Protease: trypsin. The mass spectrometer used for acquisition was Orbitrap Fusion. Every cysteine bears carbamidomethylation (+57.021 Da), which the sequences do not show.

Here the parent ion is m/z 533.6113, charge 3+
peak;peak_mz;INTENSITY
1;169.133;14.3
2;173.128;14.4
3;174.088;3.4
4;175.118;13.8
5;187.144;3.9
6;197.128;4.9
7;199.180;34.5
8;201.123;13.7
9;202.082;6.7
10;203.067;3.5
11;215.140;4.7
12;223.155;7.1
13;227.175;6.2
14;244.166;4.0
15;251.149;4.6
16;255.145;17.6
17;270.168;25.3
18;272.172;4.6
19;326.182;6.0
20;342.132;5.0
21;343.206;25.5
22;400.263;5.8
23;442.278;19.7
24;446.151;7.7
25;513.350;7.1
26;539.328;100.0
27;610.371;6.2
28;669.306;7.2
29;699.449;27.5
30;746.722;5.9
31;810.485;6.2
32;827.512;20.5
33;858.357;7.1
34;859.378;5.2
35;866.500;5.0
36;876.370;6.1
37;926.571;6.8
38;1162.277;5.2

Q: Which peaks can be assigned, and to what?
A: 175.118 [y1+]; 272.172 [y2+]; 343.206 [y3+]; 442.278 [y4+]; 539.328 [y5+]; 270.168 [y5++]; 610.371 [y6+]; 810.485 [y8+]; 876.370 [b8+]; 255.145 [y2-NH3+]; 326.182 [y3-NH3+]; 858.357 [b8-H2O+]; 169.133 [int PV-CO]; 173.128 [int SL-CO]; 197.128 [int PV]; 201.123 [int SL]; 342.132 [int PED]

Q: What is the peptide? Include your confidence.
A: DGPEDKFSLAPVAPR (99%)

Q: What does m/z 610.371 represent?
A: Ion y6+ is the peak at m/z 610.371: the last 6 residues (APVAPR), charge 1+.

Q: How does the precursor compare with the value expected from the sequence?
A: Calculation gives m/z 533.6106, hence an error of +1.3 ppm.